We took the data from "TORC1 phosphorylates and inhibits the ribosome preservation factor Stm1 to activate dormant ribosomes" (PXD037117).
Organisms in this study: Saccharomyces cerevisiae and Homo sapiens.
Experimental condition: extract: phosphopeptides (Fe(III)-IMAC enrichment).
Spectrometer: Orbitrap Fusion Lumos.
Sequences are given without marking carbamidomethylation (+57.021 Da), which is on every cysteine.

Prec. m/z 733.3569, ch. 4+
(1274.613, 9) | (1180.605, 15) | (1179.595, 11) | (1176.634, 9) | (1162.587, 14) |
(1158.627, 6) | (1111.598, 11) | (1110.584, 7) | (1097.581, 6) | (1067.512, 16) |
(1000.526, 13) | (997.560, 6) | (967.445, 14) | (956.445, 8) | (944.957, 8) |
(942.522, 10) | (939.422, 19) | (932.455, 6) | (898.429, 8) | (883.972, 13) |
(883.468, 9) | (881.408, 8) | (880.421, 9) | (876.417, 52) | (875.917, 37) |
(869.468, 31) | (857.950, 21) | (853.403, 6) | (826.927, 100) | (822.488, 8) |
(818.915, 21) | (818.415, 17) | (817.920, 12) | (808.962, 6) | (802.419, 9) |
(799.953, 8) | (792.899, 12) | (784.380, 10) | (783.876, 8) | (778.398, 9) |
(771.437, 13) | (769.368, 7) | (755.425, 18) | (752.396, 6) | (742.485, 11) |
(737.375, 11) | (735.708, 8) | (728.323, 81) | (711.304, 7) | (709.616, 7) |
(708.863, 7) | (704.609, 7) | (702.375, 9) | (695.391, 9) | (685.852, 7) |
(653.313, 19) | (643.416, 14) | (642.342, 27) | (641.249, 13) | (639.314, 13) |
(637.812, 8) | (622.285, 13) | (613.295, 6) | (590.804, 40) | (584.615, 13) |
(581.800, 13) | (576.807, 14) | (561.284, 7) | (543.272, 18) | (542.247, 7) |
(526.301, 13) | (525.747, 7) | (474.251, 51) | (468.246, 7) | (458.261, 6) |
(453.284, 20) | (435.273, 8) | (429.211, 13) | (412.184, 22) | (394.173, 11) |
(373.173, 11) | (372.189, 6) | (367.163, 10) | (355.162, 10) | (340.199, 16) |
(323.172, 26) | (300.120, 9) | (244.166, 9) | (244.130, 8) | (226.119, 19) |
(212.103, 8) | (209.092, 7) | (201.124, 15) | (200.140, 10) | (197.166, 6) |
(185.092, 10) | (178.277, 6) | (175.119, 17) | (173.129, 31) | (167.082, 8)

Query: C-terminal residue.
It is arginine (R).

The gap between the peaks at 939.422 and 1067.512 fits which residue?
The gap is 128.090, which matches lysine (K), residue mass 128.095.

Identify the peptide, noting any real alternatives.
KDGQPSDPNKLPSVEENKNLVS(+79.97)PAMR 0.99

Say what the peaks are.
175.119  y1
474.251  y4
641.249  y5
853.403  y7
967.445  y8
783.876  y13^2
875.917  y15^2
932.455  y16^2
244.130  b2
429.211  b4
613.295  b6
728.323  b7
939.422  b9
1067.512  b10
1180.605  b11
590.804  b11^2
543.272  y5-H3PO4
642.342  y6-H3PO4
755.425  y7-H3PO4
869.468  y8-H3PO4
997.560  y9-H3PO4
1111.598  y10-H3PO4
778.398  y14-H3PO4^2
826.927  y15-H3PO4^2
883.468  y16-H3PO4^2
1110.584  y20-H3PO4^2
226.119  b2-H2O
412.184  b4-NH3
711.304  b7-NH3
525.747  b10-NH3^2
1162.587  b11-H2O
581.800  b11-H2O^2
708.863  parent-H3PO4^4
167.082  PS-H2O internal
185.092  PS internal
212.103  PN internal
300.120  PSD internal
340.199  PNK internal
372.189  ENK internal
453.284  PNKL internal
542.247  PSVEE internal
639.314  PSDPNK internal
784.380  y13^2 isotope
876.417  y15^2 isotope
883.972  y16-H3PO4^2 isotope

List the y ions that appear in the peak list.
y1, y4, y5, y7, y8, y13, y15 and y16.

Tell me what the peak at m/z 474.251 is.
The m/z 474.251 peak is y4, meaning the last 4 residues (PAMR), charge 1+.

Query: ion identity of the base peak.
m/z 826.927 = y15-H3PO4^2; the last 15 residues (PSVEENKNLVSPAMR), charge 2+ after loss of phosphoric acid.